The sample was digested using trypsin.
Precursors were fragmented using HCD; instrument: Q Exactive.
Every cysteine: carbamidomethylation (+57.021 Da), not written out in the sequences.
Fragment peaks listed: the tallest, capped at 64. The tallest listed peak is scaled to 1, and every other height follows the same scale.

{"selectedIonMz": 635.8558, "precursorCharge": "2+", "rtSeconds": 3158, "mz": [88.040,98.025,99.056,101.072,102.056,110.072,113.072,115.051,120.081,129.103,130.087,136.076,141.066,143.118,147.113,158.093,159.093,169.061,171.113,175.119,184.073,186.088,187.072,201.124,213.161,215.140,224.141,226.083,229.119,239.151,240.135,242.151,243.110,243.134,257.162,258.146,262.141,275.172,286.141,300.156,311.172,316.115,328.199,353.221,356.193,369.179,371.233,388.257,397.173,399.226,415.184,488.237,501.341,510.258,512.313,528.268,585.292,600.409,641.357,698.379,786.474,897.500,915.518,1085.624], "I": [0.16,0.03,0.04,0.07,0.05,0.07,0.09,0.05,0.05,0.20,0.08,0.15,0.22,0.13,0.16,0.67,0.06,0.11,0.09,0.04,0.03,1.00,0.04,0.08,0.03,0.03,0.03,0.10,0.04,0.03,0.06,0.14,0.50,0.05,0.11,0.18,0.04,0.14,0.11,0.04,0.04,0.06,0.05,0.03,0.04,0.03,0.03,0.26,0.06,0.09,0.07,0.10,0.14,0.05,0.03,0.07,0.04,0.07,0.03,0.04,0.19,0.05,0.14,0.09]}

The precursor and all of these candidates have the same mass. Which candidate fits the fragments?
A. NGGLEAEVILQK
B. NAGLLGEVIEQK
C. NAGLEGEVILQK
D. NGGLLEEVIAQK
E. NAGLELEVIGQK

Select C (NAGLEGEVILQK). Looking at matched b and y ions, we get 5 for A, 7 for B, 11 for C, 2 for D and 8 for E.

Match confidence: very high
Peaks accounted for: 147.113 (y1) | 275.172 (y2) | 388.257 (y3) | 501.341 (y4) | 600.409 (y5) | 786.474 (y7) | 915.518 (y8) | 1085.624 (y10) | 186.088 (b2) | 243.110 (b3) | 356.193 (b4) | 129.103 (y1-H2O) | 130.087 (y1-NH3) | 257.162 (y2-H2O) | 258.146 (y2-NH3) | 371.233 (y3-NH3) | 897.500 (y8-H2O) | 169.061 (b2-NH3) | 226.083 (b3-NH3) | 158.093 (a2) | 328.199 (a4) | 143.118 (int. GL-CO) | 171.113 (int. GL) | 187.072 (int. EG) | 201.124 (int. EV-CO) | 213.161 (int. VI) | 215.140 (int. LE-CO) | 229.119 (int. EV) | 242.151 (int. LQ) | 243.134 (int. LE) | 286.141 (int. GEV) | 300.156 (int. GLE) | 316.115 (int. EGE) | 399.226 (int. GEVI) | 415.184 (int. EGEV) | 101.072 (imm Q) | 102.056 (imm E)